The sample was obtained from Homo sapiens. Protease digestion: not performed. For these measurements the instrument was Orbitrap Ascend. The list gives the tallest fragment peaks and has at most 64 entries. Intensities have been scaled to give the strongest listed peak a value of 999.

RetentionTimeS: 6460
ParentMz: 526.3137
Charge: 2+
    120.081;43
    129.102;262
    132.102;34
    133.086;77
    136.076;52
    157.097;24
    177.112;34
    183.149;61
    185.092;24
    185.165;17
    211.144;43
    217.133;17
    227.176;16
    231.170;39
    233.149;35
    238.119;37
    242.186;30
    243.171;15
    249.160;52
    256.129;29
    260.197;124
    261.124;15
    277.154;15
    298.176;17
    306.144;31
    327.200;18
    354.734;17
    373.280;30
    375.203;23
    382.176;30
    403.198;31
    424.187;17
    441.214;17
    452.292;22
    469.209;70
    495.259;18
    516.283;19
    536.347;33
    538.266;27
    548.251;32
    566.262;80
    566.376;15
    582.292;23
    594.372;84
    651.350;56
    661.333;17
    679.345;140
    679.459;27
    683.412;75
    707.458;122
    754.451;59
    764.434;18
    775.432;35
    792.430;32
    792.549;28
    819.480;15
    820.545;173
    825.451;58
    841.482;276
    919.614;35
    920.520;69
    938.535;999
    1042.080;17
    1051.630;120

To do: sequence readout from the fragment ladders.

The precursor m/z of 526.3137 at charge 2+ translates to a neutral mass of 1050.613 Da.

For the y series, read from the C-terminus and start from water plus a proton (19.018):
y1 132.102: +113.084 = L/I
y2 260.197: +128.095 = K
y3 373.280: +113.083 = L/I
y4 536.347: +163.067 = Y
y5 683.412: +147.065 = F
y6 754.451: +71.039 = A
y7 841.482: +87.031 = S
y8 938.535: +97.053 = P
Intact peptide (MH+) less the final y ion: 113.09 = L/I

b ladder, read from the N-terminal end, beginning with a proton (1.007):
b2 211.144: +210.137 = a gap (could be L/I + P, in either order)
b3 298.176: +87.032 = S
b5 516.283: +218.107 = a gap (could be A + F, in either order)
b6 679.345: +163.062 = Y
b7 792.430: +113.085 = L/I
b8 920.520: +128.090 = K
Delta mass, final b ion to full peptide (MH+ minus water): 113.09 = L/I

For the matched peptide, LPSAFYIKL, the calculated mass is 1050.611 Da. Caveat: nothing in these steps tells L from I.

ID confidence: firm
Fragment matches:
ion	m/z
immonium F	120.081
y1	132.102
immonium Y	136.076
internal PS-CO	157.097
a2	183.149
internal PS	185.092
b2	211.144
internal PSA-H2O	238.119
y2-H2O	242.186
y2-NH3	243.171
internal YI-CO	249.160
internal PSA	256.129
y2	260.197
internal YI	277.154
b3	298.176
internal SAF	306.144
y3	373.280
internal AFY	382.176
internal PSAF	403.198
internal SAFY	469.209
internal AFYI	495.259
b5	516.283
y4	536.347
internal PSAFY	566.262
a6	651.350
b6-H2O	661.333
b6	679.345
y5	683.412
y6	754.451
a7	764.434
b7	792.430
y7	841.482
b8	920.520
y8	938.535